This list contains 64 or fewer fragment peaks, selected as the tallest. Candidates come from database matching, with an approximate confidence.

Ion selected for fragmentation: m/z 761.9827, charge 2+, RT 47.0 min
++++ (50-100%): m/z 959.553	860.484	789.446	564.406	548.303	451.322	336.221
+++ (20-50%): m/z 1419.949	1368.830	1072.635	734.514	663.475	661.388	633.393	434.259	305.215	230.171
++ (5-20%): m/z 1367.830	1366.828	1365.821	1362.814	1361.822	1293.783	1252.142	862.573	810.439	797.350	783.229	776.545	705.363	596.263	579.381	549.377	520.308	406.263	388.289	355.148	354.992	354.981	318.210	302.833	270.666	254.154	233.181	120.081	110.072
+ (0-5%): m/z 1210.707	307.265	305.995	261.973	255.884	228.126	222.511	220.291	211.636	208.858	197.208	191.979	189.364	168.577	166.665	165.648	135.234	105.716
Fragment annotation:
- y1 +K(+304.21), 451.322
- y2 +L, 564.406
- y3 +V, 663.475
- y4 +A, 734.514
- y5 +Q, 862.573
- b1 +(+304.21)-E, 434.259
- b2 +N, 548.303
- b3 +L, 661.388
- b4 +Q, 789.446
- b5 +A, 860.484
- b6 +V, 959.553
- b7 +L, 1072.635
- a1, 406.263
- a2, 520.308
- a3, 633.393
- intact tag, 305.215
Candidate sequences:
1) (+304.21)-ENLQAVLK(+304.21) [99%]
Modifications: a TMTpro tag on the N-terminus and a TMTpro tag on K8 | Molecular formula: C56[13C]14H121N13[15N]4O19 | Theoretical neutral mass: 1521.9376 Da | Error: +8.7 ppm | Bonds covered: 7 of 7

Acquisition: Biological source: Mus musculus. Sample details: run type: fraction series; material: white adipose tissue; fraction: basic pH reverse phase fraction 34. Digestion protease: trypsin. Run on Q Exactive HF, fragmented with HCD.